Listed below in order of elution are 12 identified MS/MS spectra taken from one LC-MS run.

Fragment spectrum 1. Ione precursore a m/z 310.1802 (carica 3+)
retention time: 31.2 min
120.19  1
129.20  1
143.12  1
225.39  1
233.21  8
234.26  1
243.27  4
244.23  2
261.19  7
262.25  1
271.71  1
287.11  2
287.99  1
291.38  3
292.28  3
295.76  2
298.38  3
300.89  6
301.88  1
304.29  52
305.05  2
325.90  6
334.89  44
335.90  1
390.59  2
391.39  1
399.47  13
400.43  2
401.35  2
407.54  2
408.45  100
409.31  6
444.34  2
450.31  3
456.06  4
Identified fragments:
444.34  y4
291.38  y5 2+
334.89  y6 2+
408.45  y7 2+
261.19  b2
399.47  y7-H2O 2+
233.21  a2
304.29  precursor-H2O 3+
First choice: IFSHSLPK (99%)

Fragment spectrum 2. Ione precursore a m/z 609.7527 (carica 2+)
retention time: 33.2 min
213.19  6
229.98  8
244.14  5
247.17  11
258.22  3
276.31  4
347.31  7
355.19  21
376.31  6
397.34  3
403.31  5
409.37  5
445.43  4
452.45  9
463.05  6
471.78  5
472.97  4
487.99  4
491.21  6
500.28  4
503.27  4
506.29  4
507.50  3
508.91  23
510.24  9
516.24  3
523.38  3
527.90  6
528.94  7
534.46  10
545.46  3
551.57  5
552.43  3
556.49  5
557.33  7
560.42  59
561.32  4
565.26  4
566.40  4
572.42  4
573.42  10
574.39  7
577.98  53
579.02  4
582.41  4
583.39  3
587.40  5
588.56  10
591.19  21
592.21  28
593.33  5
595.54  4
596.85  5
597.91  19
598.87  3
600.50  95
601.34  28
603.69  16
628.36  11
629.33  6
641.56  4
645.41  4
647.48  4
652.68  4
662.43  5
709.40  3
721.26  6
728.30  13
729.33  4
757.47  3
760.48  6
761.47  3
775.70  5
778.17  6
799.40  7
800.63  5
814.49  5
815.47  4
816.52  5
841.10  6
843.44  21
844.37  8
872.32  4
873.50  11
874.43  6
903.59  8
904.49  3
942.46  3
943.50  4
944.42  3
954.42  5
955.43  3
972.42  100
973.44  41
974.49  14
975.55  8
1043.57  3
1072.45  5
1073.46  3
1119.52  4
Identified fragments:
276.31  y2
347.31  y3
510.24  y4
728.30  y6
843.44  y7
972.42  y8
1119.52  y9
560.42  y9 2+
247.17  b2
491.21  b4
872.32  b7
1072.45  b9
954.42  y8-H2O
600.50  precursor-H2O 2+
729.33  y6 M+1
973.44  y8 M+1
1073.46  b9 M+1
First choice: VM(ox)EDSMYAEK (99%)

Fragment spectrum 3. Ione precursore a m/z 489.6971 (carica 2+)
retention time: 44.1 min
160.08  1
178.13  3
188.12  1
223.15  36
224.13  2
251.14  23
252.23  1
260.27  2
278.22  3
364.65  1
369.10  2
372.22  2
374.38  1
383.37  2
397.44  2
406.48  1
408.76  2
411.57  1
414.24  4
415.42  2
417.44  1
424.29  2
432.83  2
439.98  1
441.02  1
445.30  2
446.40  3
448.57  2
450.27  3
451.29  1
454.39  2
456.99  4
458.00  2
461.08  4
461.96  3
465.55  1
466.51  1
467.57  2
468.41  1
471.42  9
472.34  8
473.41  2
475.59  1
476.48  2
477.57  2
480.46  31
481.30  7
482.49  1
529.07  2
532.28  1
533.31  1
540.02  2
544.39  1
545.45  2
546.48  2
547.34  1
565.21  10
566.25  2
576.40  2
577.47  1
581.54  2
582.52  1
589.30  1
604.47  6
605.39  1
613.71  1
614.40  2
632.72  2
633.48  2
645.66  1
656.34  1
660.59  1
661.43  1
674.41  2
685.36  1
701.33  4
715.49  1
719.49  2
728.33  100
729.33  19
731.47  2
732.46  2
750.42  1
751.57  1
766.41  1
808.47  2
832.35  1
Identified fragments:
278.22  y2
450.27  y4
565.21  y5
728.33  y6
446.40  y7 2+
251.14  b2
414.24  b3
701.33  b6
223.15  a2
480.46  precursor-H2O 2+
415.42  b3 M+1
451.29  y4 M+1
566.25  y5 M+1
729.33  y6 M+1
First choice: SYYDGDMK (99%)

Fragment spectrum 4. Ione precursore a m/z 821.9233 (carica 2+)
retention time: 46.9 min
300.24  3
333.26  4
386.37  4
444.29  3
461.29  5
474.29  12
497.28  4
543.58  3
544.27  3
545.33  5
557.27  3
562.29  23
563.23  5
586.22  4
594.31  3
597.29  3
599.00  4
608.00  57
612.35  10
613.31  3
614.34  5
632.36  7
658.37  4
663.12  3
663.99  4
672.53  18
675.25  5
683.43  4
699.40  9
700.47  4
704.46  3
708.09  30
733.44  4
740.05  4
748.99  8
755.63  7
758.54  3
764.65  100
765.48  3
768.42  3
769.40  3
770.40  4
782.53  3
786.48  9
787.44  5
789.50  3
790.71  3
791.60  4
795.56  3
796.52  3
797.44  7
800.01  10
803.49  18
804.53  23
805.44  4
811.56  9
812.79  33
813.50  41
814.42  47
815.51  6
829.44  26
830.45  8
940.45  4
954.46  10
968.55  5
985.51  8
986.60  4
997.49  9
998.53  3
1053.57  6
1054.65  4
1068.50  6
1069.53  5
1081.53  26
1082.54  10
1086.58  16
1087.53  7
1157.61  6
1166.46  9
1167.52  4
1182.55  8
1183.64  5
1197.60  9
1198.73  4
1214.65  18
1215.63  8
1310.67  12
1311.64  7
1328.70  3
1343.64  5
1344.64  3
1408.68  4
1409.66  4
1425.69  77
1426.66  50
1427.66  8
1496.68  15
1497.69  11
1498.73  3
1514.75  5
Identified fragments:
333.26  y3
461.29  y4
562.29  y5
829.44  y8
985.51  y9
1086.58  y10
1157.61  y11
1214.65  y12
608.00  y12 2+
1343.64  y13
672.53  y13 2+
708.09  y14 2+
764.65  y15 2+
300.24  b3
557.27  b6
814.42  b8
1081.53  b11
1182.55  b12
1310.67  b13
1425.69  b14
1496.68  b15
748.99  b15 2+
444.29  y4-NH3
545.33  y5-NH3
1068.50  y10-H2O
1197.60  y12-NH3
797.44  b8-NH3
1408.68  b14-NH3
940.45  a10
1053.57  a11
812.79  precursor-H2O 2+
563.23  y5 M+1
815.51  b8 M+1
830.45  y8 M+1
986.60  y9 M+1
1082.54  b11 M+1
1087.53  y10 M+1
1183.64  b12 M+1
1198.73  y12-NH3 M+1
1215.63  y12 M+1
1311.64  b13 M+1
1344.64  y13 M+1
1409.66  b14-NH3 M+1
1426.66  b14 M+1
1497.69  b15 M+1
First choice: DLAEGATRPGITQDAK (99%)

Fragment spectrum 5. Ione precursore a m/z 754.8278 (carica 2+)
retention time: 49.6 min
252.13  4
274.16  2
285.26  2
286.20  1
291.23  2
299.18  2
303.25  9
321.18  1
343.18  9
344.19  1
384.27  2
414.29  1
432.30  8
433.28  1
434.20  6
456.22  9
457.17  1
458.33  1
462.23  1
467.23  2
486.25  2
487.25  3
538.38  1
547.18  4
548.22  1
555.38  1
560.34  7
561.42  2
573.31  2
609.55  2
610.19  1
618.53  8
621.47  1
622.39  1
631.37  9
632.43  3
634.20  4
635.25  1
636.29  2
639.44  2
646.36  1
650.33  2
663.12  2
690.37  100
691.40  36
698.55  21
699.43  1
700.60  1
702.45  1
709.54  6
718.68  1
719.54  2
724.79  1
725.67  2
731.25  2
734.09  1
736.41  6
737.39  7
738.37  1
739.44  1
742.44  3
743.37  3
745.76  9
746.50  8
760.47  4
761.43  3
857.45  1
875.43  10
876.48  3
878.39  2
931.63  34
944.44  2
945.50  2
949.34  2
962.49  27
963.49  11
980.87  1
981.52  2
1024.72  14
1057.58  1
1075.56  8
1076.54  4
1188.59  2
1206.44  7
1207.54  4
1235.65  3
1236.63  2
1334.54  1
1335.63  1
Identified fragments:
303.25  y2
432.30  y3
560.34  y4
631.37  y5
760.47  y6
875.43  y7
962.49  y8
1075.56  y9
1235.65  y10
618.53  y10 2+
698.55  y11 2+
274.16  b2
434.20  b3
547.18  b4
634.20  b5
1206.44  b10
285.26  y2-H2O
742.44  y6-H2O
743.37  y6-NH3
944.44  y8-H2O
745.76  precursor-H2O 2+
433.28  y3 M+1
548.22  b4 M+1
561.42  y4 M+1
632.43  y5 M+1
635.25  b5 M+1
876.48  y7 M+1
963.49  y8 M+1
1076.54  y9 M+1
1207.54  b10 M+1
1236.63  y10 M+1
First choice: (ac)-AC(cam)C(cam)LSDEAKEQR (99%)

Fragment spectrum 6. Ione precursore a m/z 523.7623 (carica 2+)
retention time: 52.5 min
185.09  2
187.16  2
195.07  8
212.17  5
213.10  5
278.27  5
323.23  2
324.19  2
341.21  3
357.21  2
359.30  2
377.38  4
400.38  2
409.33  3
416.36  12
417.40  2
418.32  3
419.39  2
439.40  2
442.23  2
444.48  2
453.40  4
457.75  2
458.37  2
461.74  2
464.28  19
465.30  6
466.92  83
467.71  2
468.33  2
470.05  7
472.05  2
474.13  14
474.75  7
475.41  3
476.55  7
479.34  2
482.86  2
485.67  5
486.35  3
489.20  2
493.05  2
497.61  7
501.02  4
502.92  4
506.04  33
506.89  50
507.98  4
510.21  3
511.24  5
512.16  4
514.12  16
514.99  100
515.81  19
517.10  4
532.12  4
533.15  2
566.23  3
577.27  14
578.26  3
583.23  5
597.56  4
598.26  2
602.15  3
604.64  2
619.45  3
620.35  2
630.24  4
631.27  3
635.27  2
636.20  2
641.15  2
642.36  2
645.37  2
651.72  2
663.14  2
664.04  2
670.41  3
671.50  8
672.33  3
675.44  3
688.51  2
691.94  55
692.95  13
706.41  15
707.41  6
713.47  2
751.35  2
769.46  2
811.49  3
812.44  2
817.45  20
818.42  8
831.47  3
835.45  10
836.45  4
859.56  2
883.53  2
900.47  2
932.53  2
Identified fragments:
278.27  y2
377.38  y3
464.28  y4
577.27  y5
706.41  y6
835.45  y7
466.92  y8 2+
212.17  b2
341.21  b3
583.23  b5
670.41  b6
817.45  y7-H2O
195.07  b2-NH3
324.19  b3-NH3
566.23  b5-NH3
751.35  b7-H2O
514.99  precursor-H2O 2+
465.30  y4 M+1
578.26  y5 M+1
707.41  y6 M+1
836.45  y7 M+1
First choice: NPEELSVMK (99%)

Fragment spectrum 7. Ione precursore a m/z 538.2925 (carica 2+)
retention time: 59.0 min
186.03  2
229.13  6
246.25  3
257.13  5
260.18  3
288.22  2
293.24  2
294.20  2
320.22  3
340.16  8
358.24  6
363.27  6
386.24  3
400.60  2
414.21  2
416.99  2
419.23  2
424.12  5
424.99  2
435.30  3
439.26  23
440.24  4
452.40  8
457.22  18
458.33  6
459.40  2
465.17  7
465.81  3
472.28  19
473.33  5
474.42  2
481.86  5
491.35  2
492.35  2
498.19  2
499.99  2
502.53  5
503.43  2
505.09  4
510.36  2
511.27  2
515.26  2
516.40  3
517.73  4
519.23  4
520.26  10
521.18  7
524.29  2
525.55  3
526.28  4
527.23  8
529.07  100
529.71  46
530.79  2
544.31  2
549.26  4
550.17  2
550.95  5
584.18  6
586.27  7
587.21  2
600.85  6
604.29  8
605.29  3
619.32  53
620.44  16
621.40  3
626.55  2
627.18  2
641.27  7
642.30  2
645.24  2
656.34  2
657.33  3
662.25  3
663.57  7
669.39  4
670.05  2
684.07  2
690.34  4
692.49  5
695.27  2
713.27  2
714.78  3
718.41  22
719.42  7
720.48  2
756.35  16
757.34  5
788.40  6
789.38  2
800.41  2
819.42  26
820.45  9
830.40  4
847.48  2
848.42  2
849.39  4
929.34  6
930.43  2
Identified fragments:
246.25  y2
472.28  y4
619.32  y5
718.41  y6
819.42  y7
186.03  b3
257.13  b4
457.22  b6
604.29  b7
830.40  b9
340.16  b5-H2O
439.26  b6-H2O
586.27  b7-H2O
529.07  precursor-H2O 2+
440.24  b6-H2O M+1
458.33  b6 M+1
473.33  y4 M+1
587.21  b7-H2O M+1
605.29  b7 M+1
620.44  y5 M+1
719.42  y6 M+1
820.45  y7 M+1
First choice: AGGATVFPEVK (99%)

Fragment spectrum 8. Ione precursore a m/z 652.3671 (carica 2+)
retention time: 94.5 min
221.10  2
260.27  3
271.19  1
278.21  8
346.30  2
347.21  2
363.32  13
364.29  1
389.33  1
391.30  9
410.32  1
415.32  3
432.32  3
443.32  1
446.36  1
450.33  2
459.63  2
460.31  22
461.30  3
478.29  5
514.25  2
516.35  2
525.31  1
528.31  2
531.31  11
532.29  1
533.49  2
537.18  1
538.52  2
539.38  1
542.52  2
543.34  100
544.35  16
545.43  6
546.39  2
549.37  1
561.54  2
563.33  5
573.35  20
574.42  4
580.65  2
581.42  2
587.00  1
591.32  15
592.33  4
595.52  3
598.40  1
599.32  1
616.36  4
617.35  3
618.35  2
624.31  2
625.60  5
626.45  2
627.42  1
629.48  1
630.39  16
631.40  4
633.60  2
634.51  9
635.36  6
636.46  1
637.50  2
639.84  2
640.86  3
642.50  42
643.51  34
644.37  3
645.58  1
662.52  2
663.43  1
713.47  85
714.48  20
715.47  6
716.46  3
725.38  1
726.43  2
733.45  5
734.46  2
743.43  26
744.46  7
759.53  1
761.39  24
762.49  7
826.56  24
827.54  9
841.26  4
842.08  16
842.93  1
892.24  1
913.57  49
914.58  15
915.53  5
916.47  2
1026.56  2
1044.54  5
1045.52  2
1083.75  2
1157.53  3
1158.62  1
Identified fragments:
260.27  y2
543.34  y5
642.50  y6
713.47  y7
826.56  y8
913.57  y9
1083.75  y11
542.52  y11 2+
278.21  b3
391.30  b4
478.29  b5
591.32  b6
662.52  b7
761.39  b8
915.53  b10
1044.54  b11
1157.53  b12
460.31  b5-H2O
573.35  b6-H2O
743.43  b8-H2O
363.32  a4
450.33  a5
563.33  a6
733.45  a8
544.35  y5 M+1
574.42  b6-H2O M+1
592.33  b6 M+1
714.48  y7 M+1
744.46  b8-H2O M+1
762.49  b8 M+1
827.54  y8 M+1
914.58  y9 M+1
916.47  b10 M+1
1045.52  b11 M+1
1158.62  b12 M+1
First choice: YGGLSIAVPGEIK (99%)

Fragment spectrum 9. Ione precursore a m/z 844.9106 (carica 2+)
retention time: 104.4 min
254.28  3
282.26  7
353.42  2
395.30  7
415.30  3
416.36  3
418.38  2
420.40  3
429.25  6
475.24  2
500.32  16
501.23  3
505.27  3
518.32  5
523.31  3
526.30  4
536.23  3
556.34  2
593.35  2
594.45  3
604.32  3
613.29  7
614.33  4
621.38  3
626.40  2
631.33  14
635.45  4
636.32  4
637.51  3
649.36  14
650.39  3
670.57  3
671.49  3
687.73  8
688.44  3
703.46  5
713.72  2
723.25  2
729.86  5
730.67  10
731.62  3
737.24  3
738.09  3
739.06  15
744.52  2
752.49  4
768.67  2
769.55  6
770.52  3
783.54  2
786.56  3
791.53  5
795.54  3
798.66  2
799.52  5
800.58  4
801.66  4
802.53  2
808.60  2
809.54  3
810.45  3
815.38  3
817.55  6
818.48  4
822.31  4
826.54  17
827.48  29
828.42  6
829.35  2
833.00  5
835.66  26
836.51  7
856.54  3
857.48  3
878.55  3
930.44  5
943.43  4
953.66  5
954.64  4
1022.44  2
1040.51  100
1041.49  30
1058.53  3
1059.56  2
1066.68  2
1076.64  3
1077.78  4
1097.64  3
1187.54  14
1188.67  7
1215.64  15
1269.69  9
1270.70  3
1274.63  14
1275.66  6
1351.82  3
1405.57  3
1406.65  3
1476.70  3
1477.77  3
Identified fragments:
526.30  y4
613.29  y5
943.43  y9
1040.51  y10
1187.54  y11
1274.63  y12
1405.57  y13
1476.70  y14
739.06  y14 2+
415.30  b4
649.36  b6
1076.64  b11
631.33  b6-H2O
815.38  b8-H2O
1058.53  b11-H2O
621.38  a6
835.66  precursor-H2O 2+
650.39  b6 M+1
1041.49  y10 M+1
1059.56  b11-H2O M+1
1188.67  y11 M+1
1275.66  y12 M+1
1406.65  y13 M+1
First choice: VIAMSFPSSGVSGMYR (99%)

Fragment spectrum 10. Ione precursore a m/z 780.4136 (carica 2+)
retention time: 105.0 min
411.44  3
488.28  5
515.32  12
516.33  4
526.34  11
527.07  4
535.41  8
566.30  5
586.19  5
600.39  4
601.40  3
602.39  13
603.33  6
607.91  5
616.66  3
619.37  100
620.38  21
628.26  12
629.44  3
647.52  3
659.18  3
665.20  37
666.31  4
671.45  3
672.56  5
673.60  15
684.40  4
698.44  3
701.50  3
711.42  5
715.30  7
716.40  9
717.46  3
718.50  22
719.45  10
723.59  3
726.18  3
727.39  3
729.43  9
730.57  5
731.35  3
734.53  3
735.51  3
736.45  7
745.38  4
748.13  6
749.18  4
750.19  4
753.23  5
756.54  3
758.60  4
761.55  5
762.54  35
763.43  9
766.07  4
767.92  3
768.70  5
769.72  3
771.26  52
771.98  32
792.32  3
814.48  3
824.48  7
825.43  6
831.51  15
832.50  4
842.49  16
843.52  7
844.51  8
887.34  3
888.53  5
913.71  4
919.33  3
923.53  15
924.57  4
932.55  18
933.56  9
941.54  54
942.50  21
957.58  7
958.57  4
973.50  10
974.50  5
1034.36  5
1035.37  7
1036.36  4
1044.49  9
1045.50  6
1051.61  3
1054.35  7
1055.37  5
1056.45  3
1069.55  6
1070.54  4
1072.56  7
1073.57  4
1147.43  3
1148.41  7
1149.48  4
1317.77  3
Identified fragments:
619.37  y5
718.50  y6
831.51  y7
932.55  y8
1069.55  y9
673.60  y11 2+
628.26  b5
729.43  b6
842.49  b7
941.54  b8
602.39  y5-NH3
1051.61  y9-H2O
526.34  y9-H2O 2+
711.42  b6-H2O
824.48  b7-H2O
923.53  b8-H2O
600.39  a5
771.26  precursor-H2O 2+
603.33  y5-NH3 M+1
620.38  y5 M+1
629.44  b5 M+1
719.45  y6 M+1
730.57  b6 M+1
832.50  y7 M+1
843.52  b7 M+1
924.57  b8-H2O M+1
933.56  y8 M+1
942.50  b8 M+1
1070.54  y9 M+1
First choice: VDLYHTLVPPSYR (99%)

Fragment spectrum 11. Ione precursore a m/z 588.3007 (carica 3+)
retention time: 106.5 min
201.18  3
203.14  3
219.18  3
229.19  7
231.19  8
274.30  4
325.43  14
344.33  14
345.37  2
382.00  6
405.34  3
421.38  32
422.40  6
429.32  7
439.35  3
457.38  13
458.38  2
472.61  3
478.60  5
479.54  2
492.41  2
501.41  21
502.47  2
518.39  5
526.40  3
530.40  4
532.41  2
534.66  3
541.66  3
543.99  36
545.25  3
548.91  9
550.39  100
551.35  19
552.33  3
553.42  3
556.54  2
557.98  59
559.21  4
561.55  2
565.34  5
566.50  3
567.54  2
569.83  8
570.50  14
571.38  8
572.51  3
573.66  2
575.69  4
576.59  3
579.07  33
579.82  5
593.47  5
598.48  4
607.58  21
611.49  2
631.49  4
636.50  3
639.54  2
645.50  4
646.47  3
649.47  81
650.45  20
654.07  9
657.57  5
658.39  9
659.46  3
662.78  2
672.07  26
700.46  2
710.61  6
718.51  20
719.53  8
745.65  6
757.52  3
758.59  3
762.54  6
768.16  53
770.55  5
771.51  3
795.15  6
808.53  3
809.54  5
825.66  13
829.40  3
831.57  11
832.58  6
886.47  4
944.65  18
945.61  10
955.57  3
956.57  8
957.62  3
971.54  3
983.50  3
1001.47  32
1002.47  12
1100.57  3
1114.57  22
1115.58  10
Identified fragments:
274.30  y2
421.38  y3
550.39  y4
649.47  y5
325.43  y5 2+
762.54  y6
654.07  y11 2+
710.61  y12 2+
768.16  y13 2+
825.66  y14 2+
229.19  b2
344.33  b3
457.38  b4
700.46  b6
829.40  b7
886.47  b8
1001.47  b9
501.41  b9 2+
1114.57  b10
557.98  b10 2+
607.58  b11 2+
672.07  b12 2+
631.49  y5-H2O
548.91  b10-H2O 2+
201.18  a2
422.40  y3 M+1
458.38  b4 M+1
551.35  y4 M+1
650.45  y5 M+1
1002.47  b9 M+1
1115.58  b10 M+1
First choice: LDDIKDEGDIVEFVR (99%)

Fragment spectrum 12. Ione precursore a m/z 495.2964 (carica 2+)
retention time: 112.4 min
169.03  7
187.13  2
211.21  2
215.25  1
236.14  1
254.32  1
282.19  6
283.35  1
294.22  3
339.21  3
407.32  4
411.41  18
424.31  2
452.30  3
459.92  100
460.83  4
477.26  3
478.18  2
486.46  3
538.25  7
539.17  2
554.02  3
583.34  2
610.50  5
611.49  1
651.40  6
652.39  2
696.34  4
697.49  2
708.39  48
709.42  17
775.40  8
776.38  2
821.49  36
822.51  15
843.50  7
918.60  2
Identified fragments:
294.22  y2
407.32  y3
538.25  y4
651.40  y5
708.39  y6
821.49  y7
411.41  y7 2+
459.92  y8 2+
169.03  b2
282.19  b3
339.21  b4
452.30  b5
583.34  b6
696.34  b7
843.50  b8
486.46  precursor-H2O 2+
539.17  y4 M+1
652.39  y5 M+1
697.49  b7 M+1
709.42  y6 M+1
822.51  y7 M+1
First choice: APIGLMLFK (99%)

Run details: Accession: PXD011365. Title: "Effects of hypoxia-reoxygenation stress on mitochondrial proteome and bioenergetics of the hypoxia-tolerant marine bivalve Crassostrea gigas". The sample analysed here came from Magallana gigas. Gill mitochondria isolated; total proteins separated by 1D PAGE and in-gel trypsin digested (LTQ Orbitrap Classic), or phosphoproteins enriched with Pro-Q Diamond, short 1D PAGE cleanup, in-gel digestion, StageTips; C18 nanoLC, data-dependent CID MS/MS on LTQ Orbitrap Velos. Experimental condition: material: gill mitochondria; extract: phosphoprotein-enriched mitochondrial proteins. Proteins were proteolysed with trypsin. The fragments were produced by CID. Fragment tolerance: 0.5 m/z.